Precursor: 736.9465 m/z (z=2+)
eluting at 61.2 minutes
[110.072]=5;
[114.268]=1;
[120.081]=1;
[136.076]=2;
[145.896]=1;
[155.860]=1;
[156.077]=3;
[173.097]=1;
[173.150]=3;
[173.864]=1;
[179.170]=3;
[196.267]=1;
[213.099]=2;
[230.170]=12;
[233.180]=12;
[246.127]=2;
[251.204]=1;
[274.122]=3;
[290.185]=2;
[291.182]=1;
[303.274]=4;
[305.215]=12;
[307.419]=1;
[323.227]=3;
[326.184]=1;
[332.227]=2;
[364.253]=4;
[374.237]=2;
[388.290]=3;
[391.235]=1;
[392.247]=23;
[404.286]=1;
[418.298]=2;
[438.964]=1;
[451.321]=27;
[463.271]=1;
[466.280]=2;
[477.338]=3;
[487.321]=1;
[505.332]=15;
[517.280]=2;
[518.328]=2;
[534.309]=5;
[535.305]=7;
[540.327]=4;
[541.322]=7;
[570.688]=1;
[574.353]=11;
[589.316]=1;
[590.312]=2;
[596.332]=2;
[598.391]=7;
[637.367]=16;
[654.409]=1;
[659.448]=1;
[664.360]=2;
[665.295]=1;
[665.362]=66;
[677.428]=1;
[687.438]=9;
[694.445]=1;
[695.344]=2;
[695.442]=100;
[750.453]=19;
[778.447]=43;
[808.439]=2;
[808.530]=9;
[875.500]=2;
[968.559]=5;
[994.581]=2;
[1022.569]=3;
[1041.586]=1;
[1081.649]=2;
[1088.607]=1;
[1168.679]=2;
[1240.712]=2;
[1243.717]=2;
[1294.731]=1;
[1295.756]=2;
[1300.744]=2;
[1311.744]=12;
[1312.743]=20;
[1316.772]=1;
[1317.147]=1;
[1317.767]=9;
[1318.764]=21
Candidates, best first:
1. (+304.21)-SLC(+57.02)IPFK(+304.21)	firm, 99%
Mods: a TMTpro tag on the N-terminus, carbamidomethylation on C3 and a TMTpro tag on K7
Calculated mass: 1471.8718 Da
Error: +4.5 ppm
Bonds covered: 6 of 6
Observed mass: 1471.878 Da
Residues whose order the peaks leave open: none
Explained peaks:
* 451.321 = y1
* 598.391 = y2
* 695.442 = y3
* 808.530 = y4
* 968.559 = y5
* 1081.649 = y6
* 541.322 = y6^2+
* 392.247 = b1
* 505.332 = b2
* 665.362 = b3
* 778.447 = b4
* 875.500 = b5
* 1022.569 = b6
* 677.428 = y3-H2O
* 487.321 = b2-H2O
* 364.253 = a1
* 477.338 = a2
* 637.367 = a3
* 750.453 = a4
* 246.127 = int LC(+57.02)-CO
* 274.122 = int LC(+57.02)
* 120.081 = Imm-F
* 305.215 = tag ion

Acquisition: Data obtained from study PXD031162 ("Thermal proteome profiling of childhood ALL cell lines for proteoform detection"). The biological source of the sample is Homo sapiens. Thermal proteome profiling of 20 childhood B cell precursor acute lymphoblastic leukemia cell lines was used to detect functional proteoform groups from peptide melting curves and to link proteoform thermal stability to drug sensitivity. Each TMTpro 16-plex set combines eight heating temperatures (41–63 °C) of two cell lines and was deeply fractionated by HiRIEF before LC-MS/MS. Sample conditions: material: cells; health: childhood B cell precursor acute lymphoblastic leukemia; extract: soluble protein after heat treatment; fraction: 55. Proteins were digested with trypsin. Which instrument and fragmentation? Q Exactive HF and HCD.